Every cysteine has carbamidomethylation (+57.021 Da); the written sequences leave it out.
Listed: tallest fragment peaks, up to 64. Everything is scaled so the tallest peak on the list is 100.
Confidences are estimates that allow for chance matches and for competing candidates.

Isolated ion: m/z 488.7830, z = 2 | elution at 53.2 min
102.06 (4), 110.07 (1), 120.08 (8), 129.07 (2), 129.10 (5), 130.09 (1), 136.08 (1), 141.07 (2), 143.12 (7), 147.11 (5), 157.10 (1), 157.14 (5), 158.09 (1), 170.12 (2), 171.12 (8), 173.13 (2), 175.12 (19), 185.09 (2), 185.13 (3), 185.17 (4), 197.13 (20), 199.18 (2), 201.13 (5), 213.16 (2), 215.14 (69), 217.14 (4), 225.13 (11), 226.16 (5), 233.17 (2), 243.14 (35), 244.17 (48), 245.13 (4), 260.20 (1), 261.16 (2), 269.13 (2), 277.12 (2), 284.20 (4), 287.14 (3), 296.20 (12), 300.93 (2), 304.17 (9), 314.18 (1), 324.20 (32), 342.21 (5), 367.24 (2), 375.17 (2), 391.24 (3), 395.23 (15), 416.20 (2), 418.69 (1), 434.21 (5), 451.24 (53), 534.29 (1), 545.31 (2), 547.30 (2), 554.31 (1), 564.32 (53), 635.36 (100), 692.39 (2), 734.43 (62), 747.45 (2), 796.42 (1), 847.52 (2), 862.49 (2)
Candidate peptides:
1. ELVALFER, 0.99
Modifications: none; Elemental formula: C45H73N11O13; Precursor mass error: +12.8 ppm; Intensity explained: 78%; Protein match: Chorismate mutase (RAK27_03265, A0AAW9K2J4); Organism: Carnobacterium maltaromaticum
Ions assigned:
ion	m/z
y1	175.12
y2	304.17
y3	451.24
y4	564.32
y5	635.36
y6	734.43
y7	847.52
b2	243.14
b3	342.21
y1-NH3	158.09
y2-NH3	287.14
y3-NH3	434.21
y4-NH3	547.30
b2-H2O	225.13
b3-H2O	324.20
b4-H2O	395.23
a1	102.06
a2	215.14
internal VA-CO	143.12
internal AL-CO	157.14
internal VA	171.12
internal AL	185.13
internal LV-CO	185.17
internal LV	213.16
internal LF-CO	233.17
internal LF	261.16
internal FE	277.12
internal LVA	284.20
imm F	120.08

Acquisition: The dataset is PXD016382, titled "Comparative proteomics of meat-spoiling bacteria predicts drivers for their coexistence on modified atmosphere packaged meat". Sample details: material: bacterial cells; medium: meat simulation medium; time: exponential growth phase. The digest was prepared with trypsin. Fragmentation by HCD; spectra measured on Q Exactive HF-X.